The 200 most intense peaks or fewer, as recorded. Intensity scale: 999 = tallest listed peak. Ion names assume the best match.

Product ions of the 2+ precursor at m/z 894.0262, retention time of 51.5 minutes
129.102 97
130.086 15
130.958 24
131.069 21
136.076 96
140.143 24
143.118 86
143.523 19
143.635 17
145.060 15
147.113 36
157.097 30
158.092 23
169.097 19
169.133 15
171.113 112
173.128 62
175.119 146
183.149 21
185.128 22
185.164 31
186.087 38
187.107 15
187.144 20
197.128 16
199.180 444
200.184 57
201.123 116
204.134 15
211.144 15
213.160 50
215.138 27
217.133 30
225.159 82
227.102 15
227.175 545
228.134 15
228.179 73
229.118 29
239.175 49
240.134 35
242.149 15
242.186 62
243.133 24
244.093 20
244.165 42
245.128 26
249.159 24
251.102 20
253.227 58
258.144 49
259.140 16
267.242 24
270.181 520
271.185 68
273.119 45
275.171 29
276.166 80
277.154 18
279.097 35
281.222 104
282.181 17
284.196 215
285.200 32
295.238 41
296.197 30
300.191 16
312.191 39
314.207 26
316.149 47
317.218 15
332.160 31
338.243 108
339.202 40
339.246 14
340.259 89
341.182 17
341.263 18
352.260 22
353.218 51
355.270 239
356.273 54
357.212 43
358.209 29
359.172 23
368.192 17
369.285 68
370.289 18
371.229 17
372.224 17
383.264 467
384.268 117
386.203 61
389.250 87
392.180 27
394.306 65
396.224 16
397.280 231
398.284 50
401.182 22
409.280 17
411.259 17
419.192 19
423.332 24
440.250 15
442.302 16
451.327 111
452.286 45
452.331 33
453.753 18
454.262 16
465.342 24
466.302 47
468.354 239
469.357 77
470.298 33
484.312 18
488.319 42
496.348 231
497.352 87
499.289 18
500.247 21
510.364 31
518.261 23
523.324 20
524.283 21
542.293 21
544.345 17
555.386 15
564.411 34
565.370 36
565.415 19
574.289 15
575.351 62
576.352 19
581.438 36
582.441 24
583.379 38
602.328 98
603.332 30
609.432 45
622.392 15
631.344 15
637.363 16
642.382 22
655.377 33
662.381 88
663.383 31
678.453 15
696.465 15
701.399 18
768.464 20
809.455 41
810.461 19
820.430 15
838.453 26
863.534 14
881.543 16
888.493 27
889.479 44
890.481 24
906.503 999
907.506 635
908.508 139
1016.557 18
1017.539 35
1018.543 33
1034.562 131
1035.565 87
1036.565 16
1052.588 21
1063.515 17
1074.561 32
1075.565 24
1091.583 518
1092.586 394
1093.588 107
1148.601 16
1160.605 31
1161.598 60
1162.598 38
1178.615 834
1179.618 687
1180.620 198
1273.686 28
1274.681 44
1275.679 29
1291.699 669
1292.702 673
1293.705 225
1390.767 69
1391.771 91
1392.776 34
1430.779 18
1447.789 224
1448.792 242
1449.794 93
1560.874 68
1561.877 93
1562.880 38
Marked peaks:
- y1 +R, 175.119
- y2 +T, 276.166
- y3 +L, 389.250
- y4 +V, 488.319
- y5 +S, 575.351
- y6 +S, 662.381
- y7 +F, 809.455
- y8 +P, 906.503
- y8++, 453.753
- y9 +Q, 1034.562
- y10 +G, 1091.583
- y11 +S, 1178.615
- y12 +L, 1291.699
- y13 +V, 1390.767
- y14 +G, 1447.789
- y15 +L, 1560.874
- b2 +LL, 227.175
- b3 +L, 340.259
- b4 +G, 397.280
- b5 +V, 496.348
- b6 +L, 609.432
- b7 +S, 696.465
- b9 +GQ, 881.543
- y1-NH3, 158.092
- y2-NH3, 259.140
- y3-NH3, 372.224
- y8-H2O, 888.493
- y8-NH3, 889.479
- y9-H2O, 1016.557
- y9-NH3, 1017.539
- y10-NH3, 1074.561
- y11-H2O, 1160.605
- y11-NH3, 1161.598
- y12-H2O, 1273.686
- y12-NH3, 1274.681
- b7-H2O, 678.453
- b9-H2O, 863.534
- a2, 199.180
- a4, 369.285
- a5, 468.354
- a6, 581.438
- int. GV-CO, 129.102
- int. LG-CO, 143.118
- int. SG, 145.060
- int. GV, 157.097
- int. SV-H2O, 169.097
- int. LG, 171.113
- int. LS-CO, 173.128
- int. VL-CO, 185.164
- int. GQ, 186.087
- int. SV, 187.107
- int. LT-CO, 187.144
- int. LT-H2O, 197.128
- int. LS, 201.123
- int. VL, 213.160
- int. LT, 215.138
- int. PF-CO, 217.133
- int. LSG-H2O, 240.134
- int. PF, 245.128
- int. LSG, 258.144
- int. LGV, 270.181
- int. SGQ, 273.119
- int. VLS-H2O, 282.181
- int. LLG, 284.196
- int. VLT-H2O, 296.197
- int. VLS, 300.191
- int. VLT, 314.207
- int. PFS, 332.160
- int. GVLS, 357.212
- int. LLGV, 383.264
- int. LSGQ, 386.203
- int. PFSS, 419.192
- int. PFSSV, 518.261
- int. PFSSVL, 631.344
- a2 iso1, 200.184
- b2 iso1, 228.179
- int. LGV iso1, 271.185
- int. LLG iso1, 285.200
- b3 iso1, 341.263
- a4 iso1, 370.289
- int. LLGV iso1, 384.268
- b4 iso1, 398.284
- a5 iso1, 469.357
- b5 iso1, 497.352
- y5 iso1, 576.352
- a6 iso1, 582.441
- y6 iso1, 663.383
- y7 iso1, 810.461
- y8-NH3 iso1, 890.481
- y8 iso1, 907.506
- y8 iso2, 908.508
- y9-NH3 iso1, 1018.543
- y9 iso1, 1035.565
- y9 iso2, 1036.565
- y10-NH3 iso1, 1075.565
- y10 iso1, 1092.586
- y10 iso2, 1093.588
- y11-NH3 iso1, 1162.598
- y11 iso1, 1179.618
- y11 iso2, 1180.620
- y12-NH3 iso1, 1275.679
- y12 iso1, 1292.702
- y12 iso2, 1293.705
- y13 iso1, 1391.771
- y13 iso2, 1392.776
- y14 iso1, 1448.792
- y14 iso2, 1449.794
- y15 iso1, 1561.877
- y15 iso2, 1562.880
Leading candidate: LLLGVLSGQPFSSVLTR, 99%
Modifications: none | Formula: C82H139N21O23 | Calculated monoisotopic mass: 1786.0353 Da | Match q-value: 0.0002 | Measured neutral mass: 1786.038 Da | Order taken from the database: none

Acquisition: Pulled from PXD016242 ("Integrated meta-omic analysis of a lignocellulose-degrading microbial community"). For digestion, trypsin was used. Setup: Q Exactive, HCD.